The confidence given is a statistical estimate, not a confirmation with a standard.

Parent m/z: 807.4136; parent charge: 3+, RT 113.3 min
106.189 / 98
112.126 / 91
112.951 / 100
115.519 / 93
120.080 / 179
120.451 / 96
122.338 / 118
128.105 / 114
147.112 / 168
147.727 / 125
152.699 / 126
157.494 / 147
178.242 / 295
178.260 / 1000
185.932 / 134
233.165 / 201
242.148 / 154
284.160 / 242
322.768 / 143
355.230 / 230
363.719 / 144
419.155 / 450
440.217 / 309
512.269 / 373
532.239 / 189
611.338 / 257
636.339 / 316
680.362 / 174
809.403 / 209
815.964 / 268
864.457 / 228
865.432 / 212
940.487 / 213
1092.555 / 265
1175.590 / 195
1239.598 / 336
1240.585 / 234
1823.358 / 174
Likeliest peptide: (ac)-LAGVEVSELIQM(ox)DLDLFDVQK - very weak
Precursor neutral mass: 2419.219 Da
Explained peaks: 147.11 [y1 +K]; 636.34 [y5]; 864.46 [y7 +DL]; 1092.56 [y9 +DL]; 1239.60 [y10 +M(ox)]; 284.16 [b3 +(ac)-LAG]; 512.27 [b5 +VE]; 611.34 [b6 +V]; 940.49 [b9 +SEL]; 1175.59 [y10-CH4SO]; 680.36 [b7-H2O]; 809.40 [b8-H2O]; 128.11 [a1]; 355.23 [internal LIQ]; 120.08 [Imm-F]

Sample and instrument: Recorded for this sample: organism: Saccharomyces cerevisiae. The digest was prepared with trypsin. Fragmentation: HCD.